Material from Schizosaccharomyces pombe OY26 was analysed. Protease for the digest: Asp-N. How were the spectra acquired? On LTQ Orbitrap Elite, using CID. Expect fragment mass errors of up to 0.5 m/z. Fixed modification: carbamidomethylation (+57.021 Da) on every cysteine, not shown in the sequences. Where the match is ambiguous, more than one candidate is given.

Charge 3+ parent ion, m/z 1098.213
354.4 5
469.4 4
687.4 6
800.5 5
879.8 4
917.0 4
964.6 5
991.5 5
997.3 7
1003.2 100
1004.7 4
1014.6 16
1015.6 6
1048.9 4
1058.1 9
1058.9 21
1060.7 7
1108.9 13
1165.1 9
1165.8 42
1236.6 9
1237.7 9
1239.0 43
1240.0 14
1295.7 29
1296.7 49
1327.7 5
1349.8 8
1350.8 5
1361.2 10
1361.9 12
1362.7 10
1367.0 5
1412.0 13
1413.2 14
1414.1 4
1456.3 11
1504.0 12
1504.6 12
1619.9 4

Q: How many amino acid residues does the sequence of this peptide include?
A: Peptide length = 31 residues.

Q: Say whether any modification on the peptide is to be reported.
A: Nope.

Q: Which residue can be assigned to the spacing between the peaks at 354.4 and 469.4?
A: The observed gap, 115.0, agrees with the residue mass of aspartate (D), 115.0.

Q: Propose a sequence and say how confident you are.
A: DGNPSTMNFLTSPVIVAAKIFSSDLAFDPTH
Certainty: 99%
Lower-ranked matches: none found

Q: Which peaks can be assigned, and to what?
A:
y3	354.4
y4	469.4
y6	687.4
y7	800.5
y17 2+	917.0
y28 3+	1003.2
y19 2+	1014.6
y20 2+	1058.1
y21 2+	1108.9
y22 2+	1165.1
y11	1236.6
y11 M+1	1237.7
y23 2+	1239.0
y24 2+	1295.7
y12	1349.8
y12 M+1	1350.8
y25 2+	1361.2
b13	1362.7
y26 2+	1412.0
b27 2+	1413.2
y28 2+	1504.0
y15	1619.9

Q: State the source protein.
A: Aconitase-ribosomal protein bL21m fusion protein (aco2, Q9P7D4), residues 491 to 521.